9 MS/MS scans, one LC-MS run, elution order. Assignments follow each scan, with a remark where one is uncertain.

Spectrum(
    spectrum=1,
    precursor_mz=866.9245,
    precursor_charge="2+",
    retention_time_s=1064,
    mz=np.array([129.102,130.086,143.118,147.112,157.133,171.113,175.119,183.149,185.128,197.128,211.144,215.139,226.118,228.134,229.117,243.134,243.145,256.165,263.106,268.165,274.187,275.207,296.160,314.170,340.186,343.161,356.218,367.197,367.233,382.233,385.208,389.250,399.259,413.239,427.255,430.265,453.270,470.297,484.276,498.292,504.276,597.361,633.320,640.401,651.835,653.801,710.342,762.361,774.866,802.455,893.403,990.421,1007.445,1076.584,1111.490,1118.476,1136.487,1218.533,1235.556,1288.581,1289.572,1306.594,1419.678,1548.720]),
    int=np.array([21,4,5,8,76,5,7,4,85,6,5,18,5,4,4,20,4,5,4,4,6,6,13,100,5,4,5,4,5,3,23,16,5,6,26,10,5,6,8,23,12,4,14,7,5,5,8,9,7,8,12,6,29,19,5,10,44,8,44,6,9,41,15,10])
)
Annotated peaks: y1 +K (147.112) | y2 +K (275.207) | y3 +N (389.250) | y4 +N(deam) (504.276) | y5 +E (633.320) | y6 +E (762.361) | y7 +M (893.403) | y8 +N (1007.445) | y9 +E (1136.487) | y10 +V (1235.556) | y11 +A (1306.594) | y11(2+) (653.801) | y12 +L (1419.678) | y12(2+) (710.342) | y13 +E (1548.720) | y13(2+) (774.866) | b2 +AI (185.128) | b3 +E (314.170) | b4 +L (427.255) | b5 +A (498.292) | b6 +V (597.361) | y1-H2O (129.102) | y1-NH3 (130.086) | y8-NH3 (990.421) | y9-H2O (1118.476) | y10-NH3 (1218.533) | y11-H2O (1288.581) | y11-NH3 (1289.572) | b3-H2O (296.160) | a2 (157.133) | a4 (399.259) | a5 (470.297) | int(AV-CO) (143.118) | int(AV) (171.113) | int(IE-CO) (215.139) | int(VE) (229.117) | int(IE) (243.134) | int(NK) (243.145) | int(VEN) (343.161) | int(IEL) (356.218) | int(ELAV) (413.239)
Sequence: AIELAVENMEEN(deam)NKK (0.98)

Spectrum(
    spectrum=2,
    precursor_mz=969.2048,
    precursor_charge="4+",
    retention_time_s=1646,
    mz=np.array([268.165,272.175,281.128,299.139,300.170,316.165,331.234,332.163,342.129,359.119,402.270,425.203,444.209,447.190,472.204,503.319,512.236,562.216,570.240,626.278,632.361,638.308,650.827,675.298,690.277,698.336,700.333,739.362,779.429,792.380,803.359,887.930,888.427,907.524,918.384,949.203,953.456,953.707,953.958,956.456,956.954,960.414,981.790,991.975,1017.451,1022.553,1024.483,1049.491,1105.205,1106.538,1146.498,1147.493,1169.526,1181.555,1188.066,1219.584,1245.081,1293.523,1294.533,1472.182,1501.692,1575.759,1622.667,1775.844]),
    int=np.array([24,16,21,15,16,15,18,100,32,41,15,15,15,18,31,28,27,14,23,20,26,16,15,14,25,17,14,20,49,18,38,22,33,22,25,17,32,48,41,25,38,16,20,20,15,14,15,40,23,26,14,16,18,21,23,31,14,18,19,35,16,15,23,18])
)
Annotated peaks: y3 +AIK (331.234) | y4 +A (402.270) | y5 +T (503.319) | y6 +E (632.361) | y7 +F (779.429) | y8 +K (907.524) | y9 +D (1022.553) | y11(2+) +YN(deam) (650.827) | y16 (1775.844) | y16(2+) (888.427) | y17(2+) +H (956.954) | y17(3+) (638.308) | y19(2+) +NA (1049.491) | y22(2+) +DYI (1245.081) | y26(2+) (1472.182) | y26(3+) (981.790) | y27(3+) +K (1024.483) | y32(3+) (1181.555) | b3 +M(ox)AI (332.163) | b4 +D (447.190) | b5 +D (562.216) | b7 +AG (690.277) | b8 +I (803.359) | b19(3+) (700.333) | b3-CH4SO (268.165) | b7-CH4SO (626.278) | b8-CH4SO (739.362) | int(PED) (342.129) | int(DDAG) (359.119) | int(PEDID) (570.240)
Sequence: M(ox)AIDDAGIKPEDIDYINAHGTSTEYN(deam)DKFETAAIK (0.85) / M(ox)AIDDAGIKPEDIDYIN(deam)AHGTSTEYNDKFETAAIK (0.15)
Localization is not certain.

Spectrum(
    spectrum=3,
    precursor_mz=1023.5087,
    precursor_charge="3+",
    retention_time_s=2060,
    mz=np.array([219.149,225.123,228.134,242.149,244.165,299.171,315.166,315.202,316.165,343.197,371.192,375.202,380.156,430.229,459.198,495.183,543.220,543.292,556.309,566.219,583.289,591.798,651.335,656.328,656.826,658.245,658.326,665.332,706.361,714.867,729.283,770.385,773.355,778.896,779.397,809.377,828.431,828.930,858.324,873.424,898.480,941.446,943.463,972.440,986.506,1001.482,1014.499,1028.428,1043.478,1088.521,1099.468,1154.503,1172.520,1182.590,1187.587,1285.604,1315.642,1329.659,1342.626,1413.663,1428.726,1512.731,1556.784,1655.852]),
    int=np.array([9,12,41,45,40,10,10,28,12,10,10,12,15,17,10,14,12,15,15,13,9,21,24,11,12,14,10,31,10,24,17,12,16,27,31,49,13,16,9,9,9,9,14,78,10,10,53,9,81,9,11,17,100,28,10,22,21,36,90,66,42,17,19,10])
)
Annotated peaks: y2 +PK (244.165) | y3 +A (315.202) | y4 +D (430.229) | y8 (809.377) | y9 +Y (972.440) | y10 +A (1043.478) | y11 +E (1172.520) | y12 +I (1285.604) | y13 +G (1342.626) | y14 +A (1413.663) | y15 +V (1512.731) | b2 +LQ (242.149) | b3 +T (343.197) | b5 +NV (556.309) | b8 +YSH (943.463) | b9 +A (1014.499) | b11 +PA (1182.590) | b11(2+) (591.798) | b12 +F (1329.659) | b12(2+) (665.332) | b13 +V (1428.726) | b13(2+) (714.867) | b14 +Q (1556.784) | b14(2+) (778.896) | b15 +V (1655.852) | b15(2+) (828.431) | y11-H2O (1154.503) | b2-NH3 (225.123) | b11-NH3(2+) (583.289) | b12-H2O(2+) (656.328) | b12-NH3(2+) (656.826) | b14-NH3(2+) (770.385) | a9 (986.506) | int(VQ) (228.134) | int(QVA) (299.171) | int(TNV) (315.166) | int(PAF) (316.165) | int(AGIE) (371.192) | int(FVQ) (375.202) | int(N(-nh3)GPQ) (380.156) | int(YSHA) (459.198) | int(PAFVQ) (543.292) | b14(2+) iso1 (779.397) | b15(2+) iso1 (828.930)
Sequence: LQTNVYSHAPAFVQVAGIEAYN(-nh3)GPQDAPK (0.45) / LQTNVYSHAPAFVQVAGIEAYNGPQ(-nh3)DAPK (0.30)
Localization is not certain.

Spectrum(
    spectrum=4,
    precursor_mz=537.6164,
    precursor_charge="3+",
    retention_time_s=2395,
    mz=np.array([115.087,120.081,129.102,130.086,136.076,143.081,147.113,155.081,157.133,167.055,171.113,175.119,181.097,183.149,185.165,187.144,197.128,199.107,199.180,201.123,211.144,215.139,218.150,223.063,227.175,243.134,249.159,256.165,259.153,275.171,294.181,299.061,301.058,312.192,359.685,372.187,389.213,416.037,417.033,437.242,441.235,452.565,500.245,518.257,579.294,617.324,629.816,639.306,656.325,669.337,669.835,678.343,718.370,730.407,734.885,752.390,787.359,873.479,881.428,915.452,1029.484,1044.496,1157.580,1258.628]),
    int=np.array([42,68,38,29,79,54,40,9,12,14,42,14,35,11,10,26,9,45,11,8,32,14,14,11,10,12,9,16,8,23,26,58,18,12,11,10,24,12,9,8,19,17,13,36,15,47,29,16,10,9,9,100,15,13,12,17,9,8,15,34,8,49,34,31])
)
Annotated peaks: y1 +K (147.113) | y2 +A (218.150) | y3 +G (275.171) | y4 +N (389.213) | y5 +E (518.257) | y6 +V (617.324) | y7 +L (730.407) | y9 +E(na)Y (1044.496) | y10 +I (1157.580) | y10(2+) (579.294) | y11 +T (1258.628) | y11(2+) (629.816) | y12(2+) +P (678.343) | y12(3+) (452.565) | y13(2+) +L (734.885) | b2 +AA (143.081) | b3 +L (256.165) | b7 (718.370) | b8 +Y (881.428) | y1-H2O (129.102) | y1-NH3 (130.086) | y2-NH3 (201.123) | y4-NH3 (372.187) | y5-H2O (500.245) | y12-H2O(2+) (669.337) | y12-NH3(2+) (669.835) | a2 (115.087) | int(PT-CO) (171.113) | int(PT-H2O) (181.097) | int(LP-CO) (183.149) | int(TI-CO) (187.144) | int(TI-H2O) (197.128) | int(PT) (199.107) | int(LP) (211.144) | int(TI) (215.139) | int(LPT-H2O) (294.181) | int(LPT) (312.192) | Imm-Y (136.076)
Sequence: AALPTIEYLVENGAK with a sodium ion in place of a proton (+21.982 Da); the site is not settled (0.90)

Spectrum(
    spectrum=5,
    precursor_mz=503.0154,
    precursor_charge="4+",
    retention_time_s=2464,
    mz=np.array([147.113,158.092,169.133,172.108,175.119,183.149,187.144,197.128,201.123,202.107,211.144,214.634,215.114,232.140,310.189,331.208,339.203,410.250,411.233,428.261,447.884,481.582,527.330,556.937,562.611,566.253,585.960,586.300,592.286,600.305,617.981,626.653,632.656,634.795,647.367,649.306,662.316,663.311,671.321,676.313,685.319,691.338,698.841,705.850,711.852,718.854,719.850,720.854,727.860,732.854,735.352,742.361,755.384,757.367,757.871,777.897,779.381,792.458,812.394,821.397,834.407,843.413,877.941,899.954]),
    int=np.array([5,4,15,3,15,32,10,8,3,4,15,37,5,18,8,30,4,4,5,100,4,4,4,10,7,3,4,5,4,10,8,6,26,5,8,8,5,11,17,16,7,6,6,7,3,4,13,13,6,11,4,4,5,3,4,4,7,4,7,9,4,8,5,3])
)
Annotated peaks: y1 +R (175.119) | y2 +G (232.140) | y3 +V (331.208) | y4 +P (428.261) | y4(2+) (214.634) | y5 +V (527.330) | y15(2+) (779.381) | y16(2+) +Q (843.413) | y17(2+) +I (899.954) | b2 +IP (211.144) | y1-NH3 (158.092) | y2-NH3 (215.114) | y4-H2O (410.250) | y4-NH3 (411.233) | y16-H2O(2+) (834.407) | a2 (183.149) | int(VP-CO) (169.133) | int(VP) (197.128) | int(SI) (201.123) | int(PIQ) (339.203)
Sequence: IPIQDVYSITGVGTVPVGR with a calcium ion in place of two protons (+37.947 Da) (unlocalised) (0.40)

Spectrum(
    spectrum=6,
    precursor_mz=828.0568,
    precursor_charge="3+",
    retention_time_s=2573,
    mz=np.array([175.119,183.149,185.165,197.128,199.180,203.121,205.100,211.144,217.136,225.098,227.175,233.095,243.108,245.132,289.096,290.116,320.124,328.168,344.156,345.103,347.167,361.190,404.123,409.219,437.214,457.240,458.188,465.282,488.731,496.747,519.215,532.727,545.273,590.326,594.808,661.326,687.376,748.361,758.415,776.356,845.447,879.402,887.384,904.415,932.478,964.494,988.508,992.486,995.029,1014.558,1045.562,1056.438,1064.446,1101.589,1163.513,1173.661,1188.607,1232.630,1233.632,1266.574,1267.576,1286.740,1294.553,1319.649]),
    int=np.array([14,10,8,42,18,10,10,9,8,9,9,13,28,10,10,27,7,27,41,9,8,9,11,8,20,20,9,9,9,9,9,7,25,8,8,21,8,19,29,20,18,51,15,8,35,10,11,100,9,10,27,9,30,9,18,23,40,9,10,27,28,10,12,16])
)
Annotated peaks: y2 +SH (243.108) | y3 +T (344.156) | y4 +I (457.240) | y6 +GF (661.326) | y7 +D (776.356) | y8 +Q (904.415) | y9 +C(cam) (1064.446) | y9(2+) (532.727) | y10 +V (1163.513) | y11 +M (1294.553) | b4 (437.214) | b7 +PDV (748.361) | b8 +M (879.402) | b9 +L (992.486) | b9(2+) (496.747) | b10(2+) +P (545.273) | b11 +V (1188.607) | b11(2+) (594.808) | b12 +M (1319.649) | y2-H2O (225.098) | y8-NH3 (887.384) | a4 (409.219) | a9 (964.494) | int(LP-CO) (183.149) | int(PV) (197.128) | int(LP) (211.144) | int(ML-CO) (217.136) | int(ML) (245.132) | int(C(cam)Q) (289.096) | int(DGF) (320.124) | int(PVM) (328.168) | int(C(cam)QD) (404.123)
Sequence: IGEHPDVMLPVMVC(cam)QDGFITSH (0.99)

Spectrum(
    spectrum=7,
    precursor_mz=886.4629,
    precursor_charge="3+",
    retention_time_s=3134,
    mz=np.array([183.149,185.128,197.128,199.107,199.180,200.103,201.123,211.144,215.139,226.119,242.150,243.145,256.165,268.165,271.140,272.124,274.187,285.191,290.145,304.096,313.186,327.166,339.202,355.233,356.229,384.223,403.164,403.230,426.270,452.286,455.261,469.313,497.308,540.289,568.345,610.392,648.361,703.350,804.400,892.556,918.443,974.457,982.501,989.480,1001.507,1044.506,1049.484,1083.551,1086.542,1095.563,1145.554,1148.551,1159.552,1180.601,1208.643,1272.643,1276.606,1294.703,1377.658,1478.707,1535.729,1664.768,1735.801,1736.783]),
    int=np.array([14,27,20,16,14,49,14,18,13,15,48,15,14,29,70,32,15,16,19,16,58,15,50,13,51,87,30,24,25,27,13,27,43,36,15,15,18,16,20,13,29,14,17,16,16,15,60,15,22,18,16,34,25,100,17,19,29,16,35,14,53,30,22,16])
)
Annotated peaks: y2 +VR (274.187) | y3 +E (403.230) | y8 (982.501) | y9 +T (1083.551) | y10 +P (1180.601) | b2 +AL (185.128) | b3 +A (256.165) | b11 (1086.542) | b4-H2O (339.202)
Sequence: ALATTSEGQNLYILPTYTAMLEVR at M+2 (0.90)

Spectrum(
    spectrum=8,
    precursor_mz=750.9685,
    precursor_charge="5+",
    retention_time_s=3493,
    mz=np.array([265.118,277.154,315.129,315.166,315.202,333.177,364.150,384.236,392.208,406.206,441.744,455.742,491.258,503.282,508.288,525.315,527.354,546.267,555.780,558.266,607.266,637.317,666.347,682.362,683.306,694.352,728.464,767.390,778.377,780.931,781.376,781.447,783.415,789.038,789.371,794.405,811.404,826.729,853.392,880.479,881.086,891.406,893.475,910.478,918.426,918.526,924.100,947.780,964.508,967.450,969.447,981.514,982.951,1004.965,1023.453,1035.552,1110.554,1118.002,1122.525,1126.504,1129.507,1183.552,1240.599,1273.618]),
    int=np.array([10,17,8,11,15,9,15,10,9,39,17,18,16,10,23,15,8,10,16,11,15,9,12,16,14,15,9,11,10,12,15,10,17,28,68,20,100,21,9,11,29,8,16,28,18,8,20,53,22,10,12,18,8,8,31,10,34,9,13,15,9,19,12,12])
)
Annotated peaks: y4 (508.288) | y6 +GE (694.352) | y7 +S (781.376) | y17(2+) (891.406) | y19(2+) +GV (969.447) | y20(2+) +A (1004.965) | y22(2+) +NE (1126.504) | b3 +LNR (384.236) | b6 +PSN (682.362) | b7 +E (811.404) | b7(2+) (406.206) | b8 +V (910.478) | b8(2+) (455.742) | b9 +A (981.514) | b9(2+) (491.258) | b10 +E (1110.554) | b10(2+) (555.780) | b11 +Y (1273.618) | b11(2+) (637.317) | y22-NH3(2+) (1118.002) | a7 (783.415) | int(NEA) (315.129) | int(AEY) (364.150)
Sequence: LNRPSNEVAEYLLNEAGVAVLTGTSFGESGEGYLR with a potassium ion in place of a proton (+37.956 Da); the site is not settled (0.40)

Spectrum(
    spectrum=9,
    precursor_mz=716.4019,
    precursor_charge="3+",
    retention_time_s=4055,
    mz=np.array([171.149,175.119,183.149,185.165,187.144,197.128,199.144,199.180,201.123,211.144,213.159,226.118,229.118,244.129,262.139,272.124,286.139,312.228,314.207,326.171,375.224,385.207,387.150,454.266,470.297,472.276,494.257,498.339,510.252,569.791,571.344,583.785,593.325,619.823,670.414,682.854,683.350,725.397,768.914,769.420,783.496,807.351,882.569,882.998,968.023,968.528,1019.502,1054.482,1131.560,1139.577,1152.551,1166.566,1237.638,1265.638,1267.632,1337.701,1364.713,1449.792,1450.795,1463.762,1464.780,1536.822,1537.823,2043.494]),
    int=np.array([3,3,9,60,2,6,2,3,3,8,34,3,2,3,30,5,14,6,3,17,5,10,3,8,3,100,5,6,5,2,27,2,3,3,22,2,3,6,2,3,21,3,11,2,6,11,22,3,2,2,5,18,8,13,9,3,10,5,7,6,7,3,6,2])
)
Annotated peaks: y2 +DK (262.139) | y3 +I (375.224) | y4 +P (472.276) | y5 +V (571.344) | y6 +V (670.414) | y7 +L (783.496) | y8 +V (882.569) | y13 (1449.792) | y13(2+) (725.397) | y14 +S (1536.822) | y14(2+) (768.914) | y18(2+) (968.023) | b2 +IV (213.159) | b4 +GD (385.207) | b10 (1019.502) | b11 +F (1166.566) | b12 +V (1265.638) | b13 +V (1364.713) | y2-H2O (244.129) | y4-H2O (454.266) | a2 (185.165) | a12 (1237.638) | int(VV-CO) (171.149) | int(PI-CO) (183.149) | int(VP) (197.128) | int(VV) (199.144) | int(IS) (201.123) | int(PI) (211.144) | int(DL) (229.118) | int(VGD) (272.124) | int(GDL) (286.139) | int(VVL) (312.228) | int(LIS) (314.207) | int(PID) (326.171) | y14(2+) iso1 (769.420) | y18(2+) iso1 (968.528) | y13 iso1 (1450.795)
Sequence: IVGDLISPSDFVVLVVPIDK, carrying a sodium ion in place of a proton (+21.982 Da) at an undetermined site (0.90)

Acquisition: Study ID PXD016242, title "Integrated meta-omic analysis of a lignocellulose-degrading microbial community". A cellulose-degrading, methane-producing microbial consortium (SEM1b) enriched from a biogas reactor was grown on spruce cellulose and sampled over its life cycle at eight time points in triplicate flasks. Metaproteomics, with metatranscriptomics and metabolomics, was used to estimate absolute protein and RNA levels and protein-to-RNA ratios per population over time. Recorded for this sample: organism: SEM1b microbial consortium (Ruminiclostridium thermocellum, Coprothermobacter proteolyticus, Methanothermobacter thermautotrophicus and others); material: cells from culture; medium: spruce cellulose medium; time: 13 h. Digest: trypsin. Data were collected with HCD fragmentation on Q Exactive.